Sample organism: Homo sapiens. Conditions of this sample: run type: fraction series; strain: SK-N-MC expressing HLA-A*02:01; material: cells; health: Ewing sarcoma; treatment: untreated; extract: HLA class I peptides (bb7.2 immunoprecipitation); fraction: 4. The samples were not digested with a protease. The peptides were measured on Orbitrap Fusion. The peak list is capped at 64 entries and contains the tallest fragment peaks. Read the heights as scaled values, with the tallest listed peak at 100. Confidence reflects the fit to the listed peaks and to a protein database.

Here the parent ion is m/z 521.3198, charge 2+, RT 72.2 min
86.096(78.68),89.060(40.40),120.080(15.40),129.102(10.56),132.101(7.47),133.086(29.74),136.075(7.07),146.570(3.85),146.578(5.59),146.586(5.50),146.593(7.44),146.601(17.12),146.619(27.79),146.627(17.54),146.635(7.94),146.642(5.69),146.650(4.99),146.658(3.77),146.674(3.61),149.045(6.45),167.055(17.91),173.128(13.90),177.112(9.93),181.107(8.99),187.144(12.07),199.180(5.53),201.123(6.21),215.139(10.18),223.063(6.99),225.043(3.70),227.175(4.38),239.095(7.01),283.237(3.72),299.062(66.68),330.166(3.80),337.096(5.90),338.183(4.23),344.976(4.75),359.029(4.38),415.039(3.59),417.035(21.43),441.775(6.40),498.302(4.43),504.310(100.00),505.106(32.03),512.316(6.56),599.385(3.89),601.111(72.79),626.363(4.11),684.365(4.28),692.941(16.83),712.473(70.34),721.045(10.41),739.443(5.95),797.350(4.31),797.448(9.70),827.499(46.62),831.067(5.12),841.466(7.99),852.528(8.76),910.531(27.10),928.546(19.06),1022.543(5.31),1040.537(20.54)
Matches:
- ITDPTRIIL (0.99)
Modified residues: none
Chemical formula: C47H84N12O14
Mass error: +2.0 ppm
Matched intensity: 29%
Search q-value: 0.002
Organism: Homo sapiens
Precursor neutral mass: 1040.625 Da
Explained peaks:
* 86.096 = Imm-L/I
* 132.101 = y1
* 187.144 = a2
* 215.139 = b2
* 227.175 = y2-H2O
* 330.166 = b3
* 512.316 = precursor-H2O++
* 684.365 = b6
* 712.473 = y6
* 797.448 = b7
* 827.499 = y7
* 910.531 = b8
* 928.546 = y8